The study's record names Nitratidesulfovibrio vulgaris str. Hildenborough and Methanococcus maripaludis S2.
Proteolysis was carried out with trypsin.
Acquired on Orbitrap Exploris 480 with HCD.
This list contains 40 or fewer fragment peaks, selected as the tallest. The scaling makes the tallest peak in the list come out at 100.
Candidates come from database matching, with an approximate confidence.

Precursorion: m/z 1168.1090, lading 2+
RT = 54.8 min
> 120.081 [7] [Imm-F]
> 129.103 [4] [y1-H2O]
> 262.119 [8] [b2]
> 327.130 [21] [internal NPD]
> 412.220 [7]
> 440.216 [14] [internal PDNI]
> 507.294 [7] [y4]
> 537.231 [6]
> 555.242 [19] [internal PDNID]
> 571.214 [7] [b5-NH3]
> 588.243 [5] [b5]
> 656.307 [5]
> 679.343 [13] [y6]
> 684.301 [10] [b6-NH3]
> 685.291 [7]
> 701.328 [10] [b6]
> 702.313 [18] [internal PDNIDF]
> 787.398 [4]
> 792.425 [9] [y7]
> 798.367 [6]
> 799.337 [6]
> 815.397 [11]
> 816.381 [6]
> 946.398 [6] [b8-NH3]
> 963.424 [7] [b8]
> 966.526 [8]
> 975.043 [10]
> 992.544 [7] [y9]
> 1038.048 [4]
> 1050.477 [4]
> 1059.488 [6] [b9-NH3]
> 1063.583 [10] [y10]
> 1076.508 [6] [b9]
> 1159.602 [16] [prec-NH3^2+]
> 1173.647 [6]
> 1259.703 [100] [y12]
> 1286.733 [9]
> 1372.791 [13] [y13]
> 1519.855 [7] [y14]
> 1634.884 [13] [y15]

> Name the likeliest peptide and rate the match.
FNPDNIDFIPVASLLGDNVFK (confident)

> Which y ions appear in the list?
y4, y6, y7, y9, y10, y12, y13, y14 and y15.

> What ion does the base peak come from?
The ion observed at m/z 1259.703 is y12. It represents the last 12 residues (PVASLLGDNVFK), charge 1+.